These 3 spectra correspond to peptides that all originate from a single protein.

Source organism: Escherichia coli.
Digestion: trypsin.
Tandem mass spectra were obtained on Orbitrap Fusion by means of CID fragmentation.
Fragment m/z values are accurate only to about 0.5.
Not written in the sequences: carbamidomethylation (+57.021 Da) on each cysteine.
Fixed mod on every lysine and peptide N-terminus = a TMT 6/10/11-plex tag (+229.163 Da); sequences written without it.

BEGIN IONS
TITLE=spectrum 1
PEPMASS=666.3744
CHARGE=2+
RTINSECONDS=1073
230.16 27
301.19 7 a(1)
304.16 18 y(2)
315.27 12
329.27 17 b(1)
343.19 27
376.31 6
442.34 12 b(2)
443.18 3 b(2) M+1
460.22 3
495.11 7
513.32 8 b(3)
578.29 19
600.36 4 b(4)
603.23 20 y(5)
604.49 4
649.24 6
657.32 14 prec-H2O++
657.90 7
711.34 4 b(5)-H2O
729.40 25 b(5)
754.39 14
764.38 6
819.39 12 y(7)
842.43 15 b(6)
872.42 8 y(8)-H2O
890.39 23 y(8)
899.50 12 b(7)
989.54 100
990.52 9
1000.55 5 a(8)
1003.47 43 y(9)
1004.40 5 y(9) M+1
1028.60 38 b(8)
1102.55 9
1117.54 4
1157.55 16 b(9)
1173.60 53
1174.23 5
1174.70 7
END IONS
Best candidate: VIASELGEER
Reliability: very high, 99%
Competing matches: nothing close

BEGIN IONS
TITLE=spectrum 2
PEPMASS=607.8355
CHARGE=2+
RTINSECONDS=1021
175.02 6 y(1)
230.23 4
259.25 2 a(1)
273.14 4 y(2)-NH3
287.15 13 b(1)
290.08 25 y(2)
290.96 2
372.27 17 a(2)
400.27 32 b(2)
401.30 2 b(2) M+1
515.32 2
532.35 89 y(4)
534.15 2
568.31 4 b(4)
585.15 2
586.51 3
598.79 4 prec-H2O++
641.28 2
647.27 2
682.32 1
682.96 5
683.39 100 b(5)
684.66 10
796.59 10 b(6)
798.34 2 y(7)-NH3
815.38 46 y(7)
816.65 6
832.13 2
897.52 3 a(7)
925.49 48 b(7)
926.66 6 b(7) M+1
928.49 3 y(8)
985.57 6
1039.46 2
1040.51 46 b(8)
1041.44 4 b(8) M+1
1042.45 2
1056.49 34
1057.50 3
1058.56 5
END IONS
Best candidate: GIPADLEDR
Reliability: very high, 99%
Competing matches: nothing close

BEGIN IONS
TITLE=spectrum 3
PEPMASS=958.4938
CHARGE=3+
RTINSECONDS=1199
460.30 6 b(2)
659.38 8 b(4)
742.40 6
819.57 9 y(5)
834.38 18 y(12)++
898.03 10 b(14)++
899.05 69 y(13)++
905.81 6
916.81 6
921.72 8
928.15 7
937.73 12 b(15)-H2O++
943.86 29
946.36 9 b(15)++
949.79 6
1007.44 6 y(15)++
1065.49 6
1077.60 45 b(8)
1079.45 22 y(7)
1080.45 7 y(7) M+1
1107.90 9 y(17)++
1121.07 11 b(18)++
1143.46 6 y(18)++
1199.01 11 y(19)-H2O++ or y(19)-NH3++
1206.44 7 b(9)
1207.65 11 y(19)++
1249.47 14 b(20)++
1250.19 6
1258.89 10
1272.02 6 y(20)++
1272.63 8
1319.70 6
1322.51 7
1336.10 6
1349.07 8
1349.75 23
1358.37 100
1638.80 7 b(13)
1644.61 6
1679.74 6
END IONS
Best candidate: TEQATTTDELAFTRPYGEQEK
Reliability: very high, 99%
Competing matches: nothing close

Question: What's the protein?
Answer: Malate synthase A (aceB, P08997).

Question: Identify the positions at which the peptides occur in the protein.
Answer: TEQATTTDELAFTRPYGEQEK (2-22), GIPADLEDR (82-90), VIASELGEER (489-498).

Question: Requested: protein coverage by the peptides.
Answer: 8% of the sequence (40 out of 533 residues).